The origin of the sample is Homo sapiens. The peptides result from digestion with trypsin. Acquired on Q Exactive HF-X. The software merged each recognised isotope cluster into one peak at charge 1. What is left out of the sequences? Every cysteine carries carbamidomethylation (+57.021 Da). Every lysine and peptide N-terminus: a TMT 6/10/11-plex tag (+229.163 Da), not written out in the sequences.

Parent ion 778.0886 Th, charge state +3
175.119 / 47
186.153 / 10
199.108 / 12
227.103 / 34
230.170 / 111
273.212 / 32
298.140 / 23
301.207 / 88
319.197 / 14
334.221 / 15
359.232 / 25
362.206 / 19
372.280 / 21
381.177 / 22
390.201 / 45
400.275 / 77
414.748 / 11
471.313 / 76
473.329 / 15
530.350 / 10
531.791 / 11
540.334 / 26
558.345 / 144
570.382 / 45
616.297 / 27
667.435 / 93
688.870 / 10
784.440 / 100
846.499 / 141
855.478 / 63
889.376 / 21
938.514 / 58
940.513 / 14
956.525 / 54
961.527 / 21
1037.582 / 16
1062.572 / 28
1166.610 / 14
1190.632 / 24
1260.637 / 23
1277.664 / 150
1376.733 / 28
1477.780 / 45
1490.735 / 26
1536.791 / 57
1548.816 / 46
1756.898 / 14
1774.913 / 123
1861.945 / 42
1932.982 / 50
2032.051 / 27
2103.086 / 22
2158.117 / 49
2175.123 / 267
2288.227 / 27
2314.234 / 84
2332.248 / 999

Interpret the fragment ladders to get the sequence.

At charge 3+, a precursor m/z of 778.0886 gives a neutral mass of 2331.244 Da.

y fragments, read from the C-terminus, starting with one water and one proton (19.018):
y1 175.119: +156.101 = R
y? 846.499: +671.380 = a stretch of undetermined residues
y? 961.527: +115.028 = D
y? 1062.572: +101.045 = T
y? 1190.632: +128.060 = Q
y? 1277.664: +87.032 = S
y? 1376.733: +99.069 = V
y? 1477.780: +101.047 = T
y? 1548.816: +71.036 = A
y? 1774.913: +226.097 = a gap consistent with E + P
y? 1861.945: +87.032 = S
y? 1932.982: +71.037 = A
y? 2032.051: +99.069 = V
From the final y ion to the whole peptide (MH+): 300.20 = A with the terminal +229.16

Start at 1.007 (a proton) and follow the b series from the N-terminus:
b1 301.207: +300.200 = A with the terminal +229.16
b2 400.275: +99.068 = V
b3 471.313: +71.038 = A
b4 558.345: +87.032 = S
b6 784.440: +226.095 = a gap consistent with E + P
b7 855.478: +71.038 = A
b8 956.525: +101.047 = T

These singly charged ions give only part of the sequence: AVAS[gap 226.095]ATVSQTD[gap 671.380]R.

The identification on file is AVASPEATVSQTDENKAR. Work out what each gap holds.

226.095 = PE (calculated 226.095)
671.380 = ENK[TMT6plex]A (calculated 671.381)
Peptide mass: 2331.244 Da (calculated).

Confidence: 0.99
Interpreted peaks: y1 175.119, y4^2+ 359.232, y5 846.499, y6 961.527, y7 1062.572, y7^2+ 531.791, y8 1190.632, y9 1277.664, y10 1376.733, y10^2+ 688.870, y11 1477.780, y12 1548.816, y14 1774.913, y15 1861.945, y16 1932.982, y17 2032.051, b1 301.207, b2 400.275, b3 471.313, b4 558.345, b6 784.440, b7 855.478, b8 956.525, y5-H2O^2+ 414.748, y9-NH3 1260.637, y14-H2O 1756.898, b4-H2O 540.334, b8-H2O 938.514, b9-H2O 1037.582, a1 273.212, a2 372.280, a4 530.350, precursor 2332.248, int(PE-CO) 199.108, int(PE) 227.103, int(PEA) 298.140, whole tag 230.170